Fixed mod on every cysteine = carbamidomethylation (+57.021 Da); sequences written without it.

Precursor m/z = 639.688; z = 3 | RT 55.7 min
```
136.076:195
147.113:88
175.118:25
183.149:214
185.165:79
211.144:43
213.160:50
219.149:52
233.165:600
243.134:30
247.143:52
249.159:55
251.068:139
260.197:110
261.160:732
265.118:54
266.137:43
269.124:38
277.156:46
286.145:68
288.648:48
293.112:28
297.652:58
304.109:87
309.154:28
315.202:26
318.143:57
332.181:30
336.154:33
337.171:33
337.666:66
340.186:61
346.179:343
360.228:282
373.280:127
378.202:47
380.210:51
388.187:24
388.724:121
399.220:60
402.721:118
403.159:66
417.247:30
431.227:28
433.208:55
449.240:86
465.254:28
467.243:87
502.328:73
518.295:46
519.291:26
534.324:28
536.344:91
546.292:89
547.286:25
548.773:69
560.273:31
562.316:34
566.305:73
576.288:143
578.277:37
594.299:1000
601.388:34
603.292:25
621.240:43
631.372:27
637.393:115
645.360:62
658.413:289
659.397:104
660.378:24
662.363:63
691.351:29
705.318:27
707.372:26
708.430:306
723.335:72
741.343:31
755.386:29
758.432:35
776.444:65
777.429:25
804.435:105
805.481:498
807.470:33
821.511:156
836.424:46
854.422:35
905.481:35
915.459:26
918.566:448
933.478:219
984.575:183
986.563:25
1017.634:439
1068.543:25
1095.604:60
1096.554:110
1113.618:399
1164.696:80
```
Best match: ERPPNPIEYLATYLLK 99%
PTMs: none; Formula: C90H141N21O25; Theoretical neutral mass: 1916.0407 Da; Cleavages seen: 11 of 15; Observed mass: 1916.042 Da; Order not shown by the fragments: E1-N5
Annotation: 594.299 is b5; 1113.618 is y9; 346.179 is b6++; 708.430 is y6; 933.478 is b8; 136.076 is immonium Y; 984.575 is y8; 821.511 is y7; 576.288 is b5-H2O; 373.280 is y3; 402.721 is b7++; 637.393 is y5; 260.197 is y2; 804.435 is b7; 536.344 is y4; 147.113 is y1; 467.243 is b8++; 449.240 is int(YLAT); 566.305 is a5; 548.773 is b9++; 337.666 is b6-NH3++; 776.444 is a7; 340.186 is int(PIE); 1095.604 is y9-H2O; 297.652 is b5++; 318.143 is int(ATY-H2O); 288.648 is b5-H2O++; 378.202 is int(TYL); 269.124 is b2-NH3; 905.481 is a8; 336.154 is int(ATY); 337.171 is b6-H2O++; 691.351 is b6; 309.154 is int(PPN); 465.254 is int(RPPN); 915.459 is b8-H2O; 519.291 is int(PPNPI)
Probable second peptide in the scan: IFVLFGVEILK (2+), giving 261.160 is b2; 360.228 is b3; 601.388 is y5; 658.413 is y6; 805.481 is y7; 918.566 is y8; 1017.634 is y9; 1164.696 is y10

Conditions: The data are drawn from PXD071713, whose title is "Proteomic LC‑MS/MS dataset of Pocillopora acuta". Sample origin: Pocillopora acuta. The study asks which coral proteins change at the onset of metamorphosis, from swimming planula to the metamorphosis-committed settler (stage 4). Pools of larvae from distinct brooding Pocillopora acuta parent colonies were sampled at both stages to consider maternal carry-over effects. Recorded for this sample: material: whole larvae (pool of 10); time: stage 4 settler. Proteins were proteolysed with trypsin. Mass spectrometer: Q Exactive HF. Fragmentation method: HCD.